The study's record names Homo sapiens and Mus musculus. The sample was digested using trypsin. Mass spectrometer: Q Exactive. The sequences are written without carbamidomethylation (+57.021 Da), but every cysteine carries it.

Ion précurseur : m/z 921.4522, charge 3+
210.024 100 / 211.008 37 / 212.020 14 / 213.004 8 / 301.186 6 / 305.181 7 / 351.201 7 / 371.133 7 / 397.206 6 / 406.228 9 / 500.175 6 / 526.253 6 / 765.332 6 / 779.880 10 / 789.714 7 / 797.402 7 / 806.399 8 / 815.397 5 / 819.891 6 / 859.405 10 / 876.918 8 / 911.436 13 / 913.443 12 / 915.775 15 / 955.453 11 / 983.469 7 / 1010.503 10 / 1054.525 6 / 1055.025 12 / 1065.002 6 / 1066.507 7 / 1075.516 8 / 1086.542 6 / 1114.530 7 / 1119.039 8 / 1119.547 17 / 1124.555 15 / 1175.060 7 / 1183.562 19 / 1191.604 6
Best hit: [Gln->pyro-Glu]-QVSVEEAKNRAEQWNVNYVETSAK (99%)
Modified residues: cyclisation to pyroglutamate on the N-terminus; Formula: C119H184N34O42; Calculated mass: 2761.3307 Da; Error: +1.5 ppm; Share of listed intensity explained: 40%; Backbone bonds with an ion: 12 of 23; Protein match: Ras-related protein Ral-A (RALA, P11233); Species: Homo sapiens; Precursor neutral mass: 2761.335 Da; Order not shown by the fragments: Q1-V4, A7-R10, A11-W14, S22-K24
Assigned peaks:
- y3, 305.181
- b4, 397.206
- y4, 406.228
- b5, 526.253
- y7, 797.402
- b14^2+, 819.891
- b15^2+, 876.918
- y8, 911.436
- precursor-NH3^3+, 915.775
- b17^2+, 983.469
- y9, 1010.503
- y18^2+, 1054.525
- y18^2+ isotope, 1055.025
- b18^2+, 1065.002
- b19^2+, 1114.530
- y19^2+, 1119.039
- y19^2+ isotope, 1119.547
- b10, 1124.555
- y20-NH3^2+, 1175.060
- y20^2+, 1183.562